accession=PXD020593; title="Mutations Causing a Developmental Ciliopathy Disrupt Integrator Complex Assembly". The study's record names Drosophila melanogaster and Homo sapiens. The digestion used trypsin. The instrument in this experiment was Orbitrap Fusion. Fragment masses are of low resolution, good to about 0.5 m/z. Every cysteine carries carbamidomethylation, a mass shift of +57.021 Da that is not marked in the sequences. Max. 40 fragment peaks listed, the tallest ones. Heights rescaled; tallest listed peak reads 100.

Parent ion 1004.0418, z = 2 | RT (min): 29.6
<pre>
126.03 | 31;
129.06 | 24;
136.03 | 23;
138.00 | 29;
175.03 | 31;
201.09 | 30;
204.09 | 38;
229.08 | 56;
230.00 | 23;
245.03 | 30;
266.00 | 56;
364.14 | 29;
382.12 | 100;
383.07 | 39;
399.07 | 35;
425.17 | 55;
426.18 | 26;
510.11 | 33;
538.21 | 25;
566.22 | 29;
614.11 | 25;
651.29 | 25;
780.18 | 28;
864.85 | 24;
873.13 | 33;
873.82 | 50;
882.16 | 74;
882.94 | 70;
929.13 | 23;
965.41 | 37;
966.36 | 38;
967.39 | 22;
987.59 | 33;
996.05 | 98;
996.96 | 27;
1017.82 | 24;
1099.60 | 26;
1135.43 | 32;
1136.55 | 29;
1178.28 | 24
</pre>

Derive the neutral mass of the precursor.
In daltons, 2006.069, from (m/z − 1.00728) × 2.

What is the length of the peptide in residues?
16 residues.

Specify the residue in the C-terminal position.
R, that is, arginine.

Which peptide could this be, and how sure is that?
MLHQTFNGIWQLLHIR
Est. probability: 99%
Lower-ranked matches: none found

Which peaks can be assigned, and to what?
175.03 y1, 425.17 y3, 538.21 y4, 651.29 y5, 965.41 y7, 1135.43 y9, 882.16 y14^2, 245.03 b2, 382.12 b3, 510.11 b4, 364.14 b3-H2O, 1136.55 y9 iso1

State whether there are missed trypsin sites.
It has none.

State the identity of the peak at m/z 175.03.
Assignment for m/z 175.03: y1, i.e. the last residue (R), charge 1+.

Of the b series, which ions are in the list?
b2, b3 and b4.